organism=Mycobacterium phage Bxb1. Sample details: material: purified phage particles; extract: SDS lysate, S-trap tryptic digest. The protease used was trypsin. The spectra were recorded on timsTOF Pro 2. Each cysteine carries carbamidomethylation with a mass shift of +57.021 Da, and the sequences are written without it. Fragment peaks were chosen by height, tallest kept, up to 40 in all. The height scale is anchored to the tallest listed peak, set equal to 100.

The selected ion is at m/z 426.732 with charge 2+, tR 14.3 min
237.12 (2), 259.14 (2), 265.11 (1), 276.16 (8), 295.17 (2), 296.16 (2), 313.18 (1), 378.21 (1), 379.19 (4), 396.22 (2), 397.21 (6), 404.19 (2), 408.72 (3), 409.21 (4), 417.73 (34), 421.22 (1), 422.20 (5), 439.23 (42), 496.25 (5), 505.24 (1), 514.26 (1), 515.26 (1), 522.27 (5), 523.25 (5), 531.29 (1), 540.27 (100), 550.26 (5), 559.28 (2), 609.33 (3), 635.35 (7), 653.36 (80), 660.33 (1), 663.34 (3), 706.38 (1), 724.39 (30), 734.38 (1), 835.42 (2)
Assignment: QALTYTR
Estimated probability: 99%
Molecular formula: C37H61N11O12
Share of listed intensity explained: 90%
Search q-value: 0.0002
Protein: Tapemeasure protein (22, Q9B099)
Taxon: Mycobacterium phage
Residues the ladder does not order: T6-R7
Marked peaks: 540.27 (y4); 653.36 (y5); 439.23 (y3); 417.73 (precursor-H2O++); 724.39 (y6); 276.16 (y2); 635.35 (y5-H2O); 397.21 (b4-NH3); 523.25 (y4-NH3); 522.27 (y4-H2O); 422.20 (y3-NH3); 259.14 (y2-NH3); 296.16 (b3-NH3); 295.17 (b3-H2O); 237.12 (int TY-CO); 396.22 (b4-H2O); 559.28 (b5-H2O); 313.18 (b3); 706.38 (y6-H2O); 265.11 (int TY); 660.33 (b6-H2O); 421.22 (y3-H2O)